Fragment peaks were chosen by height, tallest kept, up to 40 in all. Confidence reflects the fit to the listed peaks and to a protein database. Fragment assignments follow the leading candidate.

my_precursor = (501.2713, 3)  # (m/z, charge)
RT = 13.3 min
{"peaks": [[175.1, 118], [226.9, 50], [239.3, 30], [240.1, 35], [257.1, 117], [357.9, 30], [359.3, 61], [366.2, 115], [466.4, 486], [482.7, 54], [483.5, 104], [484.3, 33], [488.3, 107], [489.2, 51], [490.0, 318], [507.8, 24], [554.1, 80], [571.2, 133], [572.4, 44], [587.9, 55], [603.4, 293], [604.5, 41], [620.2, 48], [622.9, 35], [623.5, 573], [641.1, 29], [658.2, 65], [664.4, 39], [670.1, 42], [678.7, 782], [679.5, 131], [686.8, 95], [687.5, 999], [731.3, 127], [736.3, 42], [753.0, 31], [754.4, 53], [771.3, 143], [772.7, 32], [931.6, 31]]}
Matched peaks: 175.1 is y1+, 359.3 is y3+, 488.3 is y4+, 603.4 is y5+, 731.3 is y6+, 366.2 is y6++, 931.6 is y8+, 466.4 is y8++, 587.9 is y10++, 623.5 is y11++, 687.5 is y12++, 257.1 is b2+, 571.2 is b5+, 658.2 is b6+, 771.3 is b7+, 507.8 is b9++, 664.4 is b12++, 240.1 is b2-NH3+, 554.1 is b5-NH3+, 604.5 is y5+ isotope
Candidate: KQAQDSIKDEAIR (confidence 99%)
PTMs: none; Error: +1.6 ppm; Bonds covered: 10 of 12; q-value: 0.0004

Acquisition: The sample derives from Trichococcus patagoniensis. Cells lysed by French press; 40 µg protein run briefly on SDS gel, Coomassie stained, reduced and carbamidomethylated, cut into 4 slices, in-gel trypsin digestion; nanoLC–LTQ-Orbitrap XL MS/MS. Recorded for this sample: strain: DSM 18806T; material: cells; treatment: growth at 30 °C; extract: French press lysate, in-gel tryptic digest; fraction: gel slice c. enzyme=trypsin. Spectra were acquired by CID fragmentation. Fragment masses are of low resolution, good to about 0.5 m/z.